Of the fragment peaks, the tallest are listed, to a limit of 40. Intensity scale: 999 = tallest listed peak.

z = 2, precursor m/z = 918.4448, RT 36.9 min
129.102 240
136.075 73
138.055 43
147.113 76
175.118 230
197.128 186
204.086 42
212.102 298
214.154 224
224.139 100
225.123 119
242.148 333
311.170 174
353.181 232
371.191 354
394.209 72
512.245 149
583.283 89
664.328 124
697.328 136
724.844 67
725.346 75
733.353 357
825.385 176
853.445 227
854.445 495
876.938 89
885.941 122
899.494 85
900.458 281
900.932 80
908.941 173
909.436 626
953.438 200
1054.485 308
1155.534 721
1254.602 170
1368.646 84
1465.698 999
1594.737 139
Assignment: QLEPNVTTQQNASSYR
Chance of being right: 99%
Alternatives: n/a
Modifications: none | Elemental formula: C76H122N24O29 | Calculated mass: 1834.8810 Da | Precursor error: -3.2 ppm | Bond coverage: 12 of 15 | Measured neutral mass: 1834.875 Da
Fragment assignments:
129.102 240 unknown
136.075 73 Y immonium
138.055 43 unknown
147.113 76 unknown
175.118 230 y1
197.128 186 unknown
204.086 42 unknown
212.102 298 int(PN)
214.154 224 a2
224.139 100 b2-H2O
225.123 119 b2-NH3
242.148 333 b2
311.170 174 int(PNV)
353.181 232 b3-H2O
371.191 354 b3
394.209 72 unknown
512.245 149 y4
583.283 89 y5
664.328 124 b6-NH3
697.328 136 y6
724.844 67 y13-NH3^2+
725.346 75 y13-NH3^2+ 13C
733.353 357 y13^2+
825.385 176 y7
853.445 227 unknown
854.445 495 unknown
876.938 89 unknown
885.941 122 unknown
899.494 85 unknown
900.458 281 unknown
900.932 80 unknown
908.941 173 unknown
909.436 626 prec-H2O^2+
953.438 200 y8
1054.485 308 y9
1155.534 721 y10
1254.602 170 y11
1368.646 84 y12
1465.698 999 y13
1594.737 139 y14

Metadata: Origin (species): Nasonia vitripennis. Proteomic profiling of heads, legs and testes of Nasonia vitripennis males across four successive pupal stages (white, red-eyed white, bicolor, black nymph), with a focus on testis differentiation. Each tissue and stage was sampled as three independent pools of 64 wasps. Enzyme used for proteolysis: trypsin. Instrument: Q Exactive HF.